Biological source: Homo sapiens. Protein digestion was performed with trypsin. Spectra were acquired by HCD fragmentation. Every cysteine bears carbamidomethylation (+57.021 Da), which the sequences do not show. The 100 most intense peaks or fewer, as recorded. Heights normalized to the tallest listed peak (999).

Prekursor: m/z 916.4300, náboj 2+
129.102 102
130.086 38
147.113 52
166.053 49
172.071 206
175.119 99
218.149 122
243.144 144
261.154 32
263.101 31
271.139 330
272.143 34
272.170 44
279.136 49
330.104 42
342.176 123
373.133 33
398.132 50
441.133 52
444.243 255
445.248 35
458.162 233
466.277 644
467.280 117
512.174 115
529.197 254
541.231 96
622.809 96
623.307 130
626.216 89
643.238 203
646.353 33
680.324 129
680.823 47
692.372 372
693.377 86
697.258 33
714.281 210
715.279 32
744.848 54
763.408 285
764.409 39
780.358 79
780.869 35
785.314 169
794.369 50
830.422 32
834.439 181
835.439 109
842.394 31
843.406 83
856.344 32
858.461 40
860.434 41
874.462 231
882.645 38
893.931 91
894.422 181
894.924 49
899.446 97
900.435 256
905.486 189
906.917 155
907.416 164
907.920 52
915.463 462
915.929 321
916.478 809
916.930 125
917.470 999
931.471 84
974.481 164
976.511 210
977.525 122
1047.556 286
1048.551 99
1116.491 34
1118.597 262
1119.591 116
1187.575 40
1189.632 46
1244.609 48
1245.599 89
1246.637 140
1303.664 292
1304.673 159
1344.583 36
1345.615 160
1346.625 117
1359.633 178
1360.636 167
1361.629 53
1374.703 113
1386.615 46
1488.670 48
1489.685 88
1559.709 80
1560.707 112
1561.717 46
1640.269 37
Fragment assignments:
| m/z | ion |
|---|---|
| 466.277 | y(4)+ |
| 692.372 | y(6)+ |
| 271.139 | internal-GAAA |
| 1303.664 | y(15)+ |
| 1047.556 | y(11)+ |
| 763.408 | y(7)+ |
| 1118.597 | y(12)+ |
| 529.197 | b(5)+ |
| 458.162 | b(4)+ |
| 976.511 | y(10)+ |
| 714.281 | b(8)+ |
| 643.238 | b(7)+ |
| 905.486 | y(9)+ |
| 834.439 | y(8)+ |
| 785.314 | b(9)+ |
| 1304.673 | y(15)+ M+1 |
| 1246.637 | y(14)+ |
| 467.280 | y(4)+ M+1 |
| 1119.591 | y(12)+ M+1 |
| 512.174 | b(5)-NH3+ |
| 1374.703 | y(16)+ |
| 1560.707 | b(18)+ |
| 835.439 | y(8)+ M+1 |
| 175.119 | y(1)+ |
| 1048.551 | y(11)+ M+1 |
| 626.216 | b(7)-NH3+ |
| 693.377 | y(6)+ M+1 |
| 441.133 | b(4)-NH3+ |
| 1189.632 | y(13)+ |
| 1561.717 | b(18)+ M+1 |
| 272.170 | y(2)+ |
| 330.104 | b(3)+ |
| 764.409 | y(7)+ M+1 |
| 272.143 | internal-GAAA M+1 |
| 697.258 | b(8)-NH3+ |
| 715.279 | b(8)+ M+1 |
| 856.344 | b(10)+ |
Matches:
1. [Carbamyl]-GDNQAGGAAAAAAAPEPPPR (firm, 99%)
Modified residues: carbamylation on the N-terminus
Calculated mass: 1830.8609 Da
Error: -8.4 ppm
Matched intensity: 43%